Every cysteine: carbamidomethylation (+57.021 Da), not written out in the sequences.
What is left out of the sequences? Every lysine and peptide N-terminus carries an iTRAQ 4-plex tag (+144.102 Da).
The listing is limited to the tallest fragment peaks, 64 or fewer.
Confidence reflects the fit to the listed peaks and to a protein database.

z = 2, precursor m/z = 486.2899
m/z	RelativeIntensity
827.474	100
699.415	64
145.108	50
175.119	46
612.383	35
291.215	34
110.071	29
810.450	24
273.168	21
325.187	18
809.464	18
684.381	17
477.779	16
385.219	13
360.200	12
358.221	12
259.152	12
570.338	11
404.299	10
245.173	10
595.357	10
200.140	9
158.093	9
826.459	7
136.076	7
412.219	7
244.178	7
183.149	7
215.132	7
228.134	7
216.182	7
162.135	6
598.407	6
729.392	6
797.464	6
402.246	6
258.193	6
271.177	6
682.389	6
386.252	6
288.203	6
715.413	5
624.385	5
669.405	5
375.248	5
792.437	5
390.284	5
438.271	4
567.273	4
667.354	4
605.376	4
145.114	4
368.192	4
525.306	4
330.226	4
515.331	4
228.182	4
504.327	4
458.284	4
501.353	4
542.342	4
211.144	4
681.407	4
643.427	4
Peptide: QSPINIR
Reliability: very high
Modified residues: only the fixed ones
Calculated mass: 970.5682 Da
Precursor mass error: -3.0 ppm
Matched intensity: 49%
Bonds covered: 6 of 6
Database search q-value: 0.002
Taxon: Mus musculus
Measured neutral mass: 970.565 Da
Interpreted peaks: intact tag = 145.108; y1-NH3 = 158.093; y1 = 175.119; a1 = 245.173; y2-NH3 = 271.177; b1 = 273.168; y2 = 288.203; internal PIN = 325.187; b2 = 360.200; y3-NH3 = 385.219; y3 = 402.246; internal SPIN = 412.219; internal PINI = 438.271; parent-NH3 2+ = 477.779; y4 = 515.331; a4 = 542.342; b4 = 570.338; y5-NH3 = 595.357; y5 = 612.383; b5-NH3 = 667.354; y6-H2O = 681.407; y6-NH3 = 682.389; b5 = 684.381; y6 = 699.415; b6 = 797.464

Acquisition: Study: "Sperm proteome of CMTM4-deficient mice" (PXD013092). Species of origin: Mus musculus. Sample conditions: material: sperm; itraq mix: Cmtm4 knockout and wild type. Proteolysis: trypsin. Recorded on Q Exactive.